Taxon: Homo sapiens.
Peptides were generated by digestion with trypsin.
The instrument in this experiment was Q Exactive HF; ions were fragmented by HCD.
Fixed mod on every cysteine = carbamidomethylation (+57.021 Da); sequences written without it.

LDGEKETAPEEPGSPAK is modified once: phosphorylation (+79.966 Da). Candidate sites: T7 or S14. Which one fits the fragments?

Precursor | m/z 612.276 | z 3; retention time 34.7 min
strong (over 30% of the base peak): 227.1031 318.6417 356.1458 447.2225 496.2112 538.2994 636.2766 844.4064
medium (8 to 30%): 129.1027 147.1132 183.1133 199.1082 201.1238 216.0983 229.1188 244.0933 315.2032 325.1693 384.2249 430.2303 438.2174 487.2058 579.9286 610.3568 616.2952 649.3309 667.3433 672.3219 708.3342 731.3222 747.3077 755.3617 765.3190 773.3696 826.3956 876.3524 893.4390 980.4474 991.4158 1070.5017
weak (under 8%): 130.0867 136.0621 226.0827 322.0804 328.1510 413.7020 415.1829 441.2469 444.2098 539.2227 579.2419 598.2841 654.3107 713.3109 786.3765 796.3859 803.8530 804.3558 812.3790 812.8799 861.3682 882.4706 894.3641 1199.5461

A fit to y9(2+) at 496.2112, y6 at 636.2766 and b8 at 844.4064 is obtained with S14 and not with T7. The location is S14: LDGEKETAPEEPGS[Phospho]PAK.

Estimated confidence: very strong, 99%
Marked peaks: 129.10 y1-H2O | 130.09 y1-NH3 | 147.11 y1 | 199.11 internal PE-CO | 201.12 a2 | 227.10 internal PE | 229.12 b2 | 315.20 y3 | 318.64 y6(2+) | 322.08 internal PGS[Phospho] | 328.15 b6-NH3(2+) | 356.15 internal PEE | 384.22 y4-H3PO4 | 413.70 b8-H2O(2+) | 415.18 b4 | 430.23 internal KETA | 441.25 y5-H3PO4 | 444.21 internal GEKE | 447.22 y9-H3PO4(2+) | 487.21 y9-H2O(2+) | 496.21 y9(2+) | 538.30 y6-H3PO4 | 539.22 y5 | 636.28 y6 | 654.31 b6-H2O | 667.34 y7-H3PO4 | 672.32 b6 | 747.31 y7-H2O | 755.36 b7-H2O | 765.32 y7 | 773.37 b7 | 796.39 y8-H3PO4 | 803.85 y15(2+) | 804.36 y15(2+) iso1 | 812.38 y16-H3PO4(2+) | 812.88 y16-H3PO4(2+) iso1 | 826.40 b8-H2O | 844.41 b8 | 861.37 y16(2+) | 876.35 y8-H2O | 893.44 y9-H3PO4 | 894.36 y8 | 991.42 y9 | 1070.50 b10 | 1199.55 b11